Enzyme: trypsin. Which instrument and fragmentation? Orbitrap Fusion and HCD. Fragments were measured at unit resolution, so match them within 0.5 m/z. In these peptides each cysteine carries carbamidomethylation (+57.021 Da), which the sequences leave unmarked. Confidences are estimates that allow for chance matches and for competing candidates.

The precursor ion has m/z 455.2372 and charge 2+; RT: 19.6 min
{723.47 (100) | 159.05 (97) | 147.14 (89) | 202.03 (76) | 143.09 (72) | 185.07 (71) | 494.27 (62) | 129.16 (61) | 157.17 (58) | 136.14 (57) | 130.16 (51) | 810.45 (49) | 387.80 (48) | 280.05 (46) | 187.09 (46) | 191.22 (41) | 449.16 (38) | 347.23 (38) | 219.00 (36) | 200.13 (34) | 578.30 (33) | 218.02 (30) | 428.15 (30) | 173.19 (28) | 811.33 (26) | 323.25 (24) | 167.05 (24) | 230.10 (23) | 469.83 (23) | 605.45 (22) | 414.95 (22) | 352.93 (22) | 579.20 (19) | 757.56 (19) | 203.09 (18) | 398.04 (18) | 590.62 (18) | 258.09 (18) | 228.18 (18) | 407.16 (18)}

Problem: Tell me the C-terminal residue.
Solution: Lysine, written K.

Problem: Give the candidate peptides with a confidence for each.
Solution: VSTQFAEK [secure]

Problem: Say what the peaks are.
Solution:
| m/z | ion |
|---|---|
| 129.16 | y1-H2O+ |
| 147.14 | y1+ |
| 159.05 | a2+ |
| 187.09 | b2+ |
| 258.09 | y2-H2O+ |
| 347.23 | y3+ |
| 494.27 | y4+ |
| 723.47 | y6+ |
| 810.45 | y7+ |
| 811.33 | y7+ iso1 |

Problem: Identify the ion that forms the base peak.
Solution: The annotation at m/z 723.47 is y6+, which stands for the last 6 residues (TQFAEK), charge 1+.

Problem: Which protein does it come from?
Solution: Uncharacterized protein (TK0001_5286, A0A2N9AX07), residues 58 to 65; number of other genes with the same peptide: 2.